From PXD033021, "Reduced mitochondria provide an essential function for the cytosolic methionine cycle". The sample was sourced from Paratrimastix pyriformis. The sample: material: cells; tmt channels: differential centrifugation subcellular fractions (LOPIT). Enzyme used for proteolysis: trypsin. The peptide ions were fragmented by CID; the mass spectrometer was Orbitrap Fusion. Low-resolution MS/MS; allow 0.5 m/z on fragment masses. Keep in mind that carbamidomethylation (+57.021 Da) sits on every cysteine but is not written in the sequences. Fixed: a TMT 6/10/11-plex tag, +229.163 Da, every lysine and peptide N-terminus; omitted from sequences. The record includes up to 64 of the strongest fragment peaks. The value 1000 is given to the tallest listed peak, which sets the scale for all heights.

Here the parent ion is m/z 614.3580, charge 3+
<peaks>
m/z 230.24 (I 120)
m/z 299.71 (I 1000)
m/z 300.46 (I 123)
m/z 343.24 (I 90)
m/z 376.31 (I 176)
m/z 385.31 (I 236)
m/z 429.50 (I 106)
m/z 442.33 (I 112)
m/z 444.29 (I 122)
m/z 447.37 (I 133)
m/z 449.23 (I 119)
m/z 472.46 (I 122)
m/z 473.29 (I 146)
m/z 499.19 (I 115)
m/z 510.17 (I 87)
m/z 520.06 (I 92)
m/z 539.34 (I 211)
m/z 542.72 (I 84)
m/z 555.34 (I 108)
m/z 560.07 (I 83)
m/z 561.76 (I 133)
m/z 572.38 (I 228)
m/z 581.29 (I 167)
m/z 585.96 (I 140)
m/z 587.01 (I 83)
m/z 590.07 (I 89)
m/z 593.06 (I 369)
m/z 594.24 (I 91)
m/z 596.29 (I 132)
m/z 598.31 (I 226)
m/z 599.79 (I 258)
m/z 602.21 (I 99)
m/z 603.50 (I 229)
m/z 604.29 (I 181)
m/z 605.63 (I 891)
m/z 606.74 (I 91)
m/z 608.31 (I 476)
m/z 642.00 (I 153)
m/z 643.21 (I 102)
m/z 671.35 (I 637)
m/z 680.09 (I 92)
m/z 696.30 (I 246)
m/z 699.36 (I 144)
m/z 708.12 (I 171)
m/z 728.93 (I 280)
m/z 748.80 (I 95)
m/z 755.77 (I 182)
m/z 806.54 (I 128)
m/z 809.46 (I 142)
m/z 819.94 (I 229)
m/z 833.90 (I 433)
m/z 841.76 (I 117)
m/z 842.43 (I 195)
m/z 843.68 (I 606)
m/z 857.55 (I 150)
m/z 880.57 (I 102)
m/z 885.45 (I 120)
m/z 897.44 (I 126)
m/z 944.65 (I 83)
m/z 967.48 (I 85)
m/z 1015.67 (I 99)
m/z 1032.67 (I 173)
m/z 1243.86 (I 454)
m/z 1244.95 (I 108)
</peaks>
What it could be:
1. TIQVWSAIDGRPIR (confidence 0.99)
Modified residues: only the fixed ones | Chemical formula: C80[13C]4H138N23[15N]O22 | Calculated monoisotopic mass: 1840.0522 Da | Mass error: -0.0 ppm | Explained intensity: 42% | Source protein: Notchless protein (PAPYR_284, A0ABQ8UX47) | Protein's organism: Paratrimastix pyriformis
Fragment annotation: {"385.31": "y_3", "598.31": "y_5", "299.71": "y_5^2", "897.44": "y_8", "449.23": "y_8^2", "585.96": "y_10^2", "699.36": "y_12^2", "444.29": "b_2", "572.38": "b_3", "671.35": "b_4", "857.55": "b_5", "944.65": "b_6", "1015.67": "b_7", "1243.86": "b_9", "728.93": "b_11^2", "833.90": "b_13^2", "555.34": "b_3-17", "642.00": "b_10-18^2", "608.31": "precursor-18^3", "1244.95": "b_9 13C"}